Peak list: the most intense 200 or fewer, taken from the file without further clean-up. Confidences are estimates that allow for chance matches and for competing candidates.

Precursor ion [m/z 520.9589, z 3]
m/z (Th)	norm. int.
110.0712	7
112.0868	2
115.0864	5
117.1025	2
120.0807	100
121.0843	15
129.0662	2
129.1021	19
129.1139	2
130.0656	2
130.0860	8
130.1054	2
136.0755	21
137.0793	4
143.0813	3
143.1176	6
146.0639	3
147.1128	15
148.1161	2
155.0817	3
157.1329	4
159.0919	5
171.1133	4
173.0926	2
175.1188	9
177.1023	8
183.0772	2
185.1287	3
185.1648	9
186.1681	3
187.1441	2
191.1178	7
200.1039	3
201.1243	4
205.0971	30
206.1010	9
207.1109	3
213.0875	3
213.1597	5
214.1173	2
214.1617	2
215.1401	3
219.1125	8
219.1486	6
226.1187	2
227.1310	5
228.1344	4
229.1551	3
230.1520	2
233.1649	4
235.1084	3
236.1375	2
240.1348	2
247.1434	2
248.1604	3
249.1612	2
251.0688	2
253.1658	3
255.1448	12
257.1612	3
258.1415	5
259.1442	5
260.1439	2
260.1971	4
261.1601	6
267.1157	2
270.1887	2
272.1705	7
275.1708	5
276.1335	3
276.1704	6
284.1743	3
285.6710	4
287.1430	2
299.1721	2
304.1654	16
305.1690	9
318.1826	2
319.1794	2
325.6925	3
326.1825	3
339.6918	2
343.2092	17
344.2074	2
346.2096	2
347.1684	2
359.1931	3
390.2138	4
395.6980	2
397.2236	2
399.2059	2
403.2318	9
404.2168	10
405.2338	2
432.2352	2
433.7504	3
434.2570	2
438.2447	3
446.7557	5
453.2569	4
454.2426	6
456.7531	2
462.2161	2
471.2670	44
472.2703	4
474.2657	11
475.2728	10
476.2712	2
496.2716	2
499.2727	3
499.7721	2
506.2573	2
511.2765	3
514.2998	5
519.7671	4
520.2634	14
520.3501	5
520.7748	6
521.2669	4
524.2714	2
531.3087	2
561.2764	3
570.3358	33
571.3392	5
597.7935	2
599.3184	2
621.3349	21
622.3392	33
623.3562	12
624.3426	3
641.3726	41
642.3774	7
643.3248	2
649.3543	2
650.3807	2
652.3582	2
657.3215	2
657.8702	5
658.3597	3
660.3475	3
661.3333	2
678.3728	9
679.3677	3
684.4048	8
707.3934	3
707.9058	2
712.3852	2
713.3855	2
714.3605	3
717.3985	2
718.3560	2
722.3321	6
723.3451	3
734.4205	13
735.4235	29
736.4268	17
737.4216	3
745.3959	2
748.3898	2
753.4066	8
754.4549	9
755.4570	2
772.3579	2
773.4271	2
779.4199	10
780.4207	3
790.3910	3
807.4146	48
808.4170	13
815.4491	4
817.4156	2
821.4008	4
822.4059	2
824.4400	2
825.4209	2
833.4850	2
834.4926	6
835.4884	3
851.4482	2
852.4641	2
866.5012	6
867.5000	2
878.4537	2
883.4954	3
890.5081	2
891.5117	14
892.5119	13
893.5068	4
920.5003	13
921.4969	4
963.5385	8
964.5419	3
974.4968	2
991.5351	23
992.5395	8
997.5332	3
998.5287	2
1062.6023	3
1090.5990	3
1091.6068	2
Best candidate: FVRFQELAVQAPR, 0.99
PTMs: none; Elemental formula: C72H113N21O18; Theoretical neutral mass: 1559.8572 Da; Explained intensity: 43%; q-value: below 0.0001
Assignments: imm R-NH3 112.0868, imm F 120.0807, imm F 13C 121.0843, imm R 129.1139, internal-AV-CO 143.1176, internal-LA-CO 157.1329, internal-AV 171.1133, y(1) 175.1188, internal-LA 185.1287, internal-QA 200.1039, a(2) 219.1486, internal-VQ 228.1344, y(4)++ 236.1375, b(2) 247.1434, y(2)-NH3 255.1448, y(2) 272.1705, internal-FQ 276.1335, y(5)++ 285.6710, internal-AVQ 299.1721, y(3)-NH3 326.1825, b(5)++ 339.6918, y(3) 343.2092, b(6)-NH3++ 395.6980, internal-RFQ 432.2352, y(4)-H2O 453.2569, y(4)-NH3 454.2426, y(4) 471.2670, y(4) 13C 472.2703, b(8)++ 496.2716, internal-RFQE 561.2764, y(5) 570.3358, y(5) 13C 571.3392, y(6)-NH3 624.3426, y(6) 641.3726, y(6) 13C 642.3774, y(11)-NH3++ 649.3543, a(5) 650.3807, y(11)++ 657.8702, b(5) 678.3728, y(12)++ 707.3934, y(7) 754.4549, y(7) 13C 755.4570, a(6) 779.4199, a(6) 13C 780.4207, b(6)-NH3 790.3910, b(6) 807.4146, b(6) 13C 808.4170, y(8) 883.4954, b(7) 920.5003, b(7) 13C 921.4969, a(8) 963.5385, a(8) 13C 964.5419, b(8)-NH3 974.4968, b(8) 991.5351, b(8) 13C 992.5395, a(9) 1062.6023, b(9) 1090.5990, b(9) 13C 1091.6068

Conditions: The study covers Homo sapiens and Mus musculus. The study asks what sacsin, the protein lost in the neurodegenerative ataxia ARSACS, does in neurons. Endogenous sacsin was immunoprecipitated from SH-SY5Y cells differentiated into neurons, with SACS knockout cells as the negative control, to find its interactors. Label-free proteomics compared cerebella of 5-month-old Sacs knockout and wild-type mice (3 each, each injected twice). Sample details: strain: C57BL/6; material: cerebellum; genotype: wild type; extract: whole tissue lysate (8 M urea); method: Orbitrap Exploris 480. The proteins were cleaved with trypsin. Fragmentation was carried out by HCD.